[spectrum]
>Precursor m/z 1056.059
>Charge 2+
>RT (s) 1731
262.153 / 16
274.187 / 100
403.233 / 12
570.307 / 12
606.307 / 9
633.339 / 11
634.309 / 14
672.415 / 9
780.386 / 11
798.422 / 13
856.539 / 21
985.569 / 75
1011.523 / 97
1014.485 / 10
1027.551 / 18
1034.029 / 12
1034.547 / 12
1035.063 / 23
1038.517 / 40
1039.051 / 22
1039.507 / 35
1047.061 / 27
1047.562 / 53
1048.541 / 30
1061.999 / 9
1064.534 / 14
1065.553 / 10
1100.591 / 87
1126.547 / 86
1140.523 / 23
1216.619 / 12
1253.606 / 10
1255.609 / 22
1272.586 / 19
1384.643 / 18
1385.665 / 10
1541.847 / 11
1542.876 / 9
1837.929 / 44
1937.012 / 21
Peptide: GREVQGGVLDDEALGVIEVR
Assignment confidence: 90%
Modified residues: none | Calculated monoisotopic mass: 2110.1018 Da | Intensity explained: 65% | Bonds covered: 10 of 19 | Protein match: D-alanine--D-alanine ligase (ddl, Q1D0T3) | Location: 193-212 | Organism: Myxococcus xanthus | Neutral mass: 2110.103 Da | Stretches of unproven order: R2-Q5, G6-D10, A13-L14, G15-V16
Peaks accounted for:
m/z 274.19: y2
m/z 1011.52: b10
m/z 1100.59: y10
m/z 1126.55: b11
m/z 985.57: y9
m/z 1047.56: parent-NH3 2+
m/z 1837.93: b18
m/z 1047.06: parent-H2O 2+
m/z 1255.61: b12
m/z 1937.01: b19
m/z 856.54: y8
m/z 1027.55: y19 2+
m/z 798.42: b16 2+
m/z 570.31: b5
m/z 403.23: y3
m/z 1541.85: y15
m/z 672.42: y6

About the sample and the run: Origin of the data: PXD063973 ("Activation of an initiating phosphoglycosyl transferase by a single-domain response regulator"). Source species: Myxococcus xanthus DK 1622. Sample details: strain: DK1622 background; material: cells. The digesting enzyme was trypsin. Fragmentation was carried out by HCD, with Orbitrap Exploris 480 as the instrument.